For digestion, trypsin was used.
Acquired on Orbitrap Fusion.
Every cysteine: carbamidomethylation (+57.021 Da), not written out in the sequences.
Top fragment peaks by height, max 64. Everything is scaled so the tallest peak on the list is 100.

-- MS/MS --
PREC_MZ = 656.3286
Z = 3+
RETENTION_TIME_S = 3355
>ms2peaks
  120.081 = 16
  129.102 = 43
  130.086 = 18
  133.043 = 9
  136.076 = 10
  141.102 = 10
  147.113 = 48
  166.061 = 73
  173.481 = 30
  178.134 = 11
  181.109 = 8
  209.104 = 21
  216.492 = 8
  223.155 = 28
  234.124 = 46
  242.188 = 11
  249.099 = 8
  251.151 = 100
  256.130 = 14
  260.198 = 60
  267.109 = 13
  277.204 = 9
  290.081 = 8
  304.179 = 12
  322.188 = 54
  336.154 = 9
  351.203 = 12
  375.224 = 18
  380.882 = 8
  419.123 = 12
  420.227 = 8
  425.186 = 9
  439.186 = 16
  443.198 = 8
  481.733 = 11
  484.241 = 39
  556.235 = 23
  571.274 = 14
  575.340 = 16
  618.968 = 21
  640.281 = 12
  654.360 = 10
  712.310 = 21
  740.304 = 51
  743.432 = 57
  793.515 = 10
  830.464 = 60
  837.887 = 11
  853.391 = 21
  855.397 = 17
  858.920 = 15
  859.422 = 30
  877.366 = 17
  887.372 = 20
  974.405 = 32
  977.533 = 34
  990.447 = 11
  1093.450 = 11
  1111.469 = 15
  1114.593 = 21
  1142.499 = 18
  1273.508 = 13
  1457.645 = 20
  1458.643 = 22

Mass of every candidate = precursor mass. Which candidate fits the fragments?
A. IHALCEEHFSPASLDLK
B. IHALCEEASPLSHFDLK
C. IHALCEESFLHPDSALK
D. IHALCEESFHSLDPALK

Answer: A
Matching the b and y ions to the spectrum gives 13 for A, 8 for B, 7 for C and 8 for D.

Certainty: confident
Peak assignments: 120.081 (Imm-F), 129.102 (y1-H2O), 130.086 (y1-NH3), 133.043 (Imm-C(cam)), 147.113 (y1), 181.109 (int. HA-CO), 209.104 (int. HA), 223.155 (a2), 242.188 (y2-H2O), 249.099 (int. EH-H2O), 251.151 (b2), 256.130 (int. SPA), 260.198 (y2), 267.109 (int. EH), 290.081 (int. CE), 304.179 (b3-H2O), 322.188 (b3), 375.224 (y3), 419.123 (int. CEE), 484.241 (int. PASLD), 575.340 (y5), 743.432 (y7), 830.464 (y8), 853.391 (b7), 858.920 (y15²⁺), 859.422 (y15²⁺ 13C), 977.533 (y9), 990.447 (b8), 1114.593 (y10)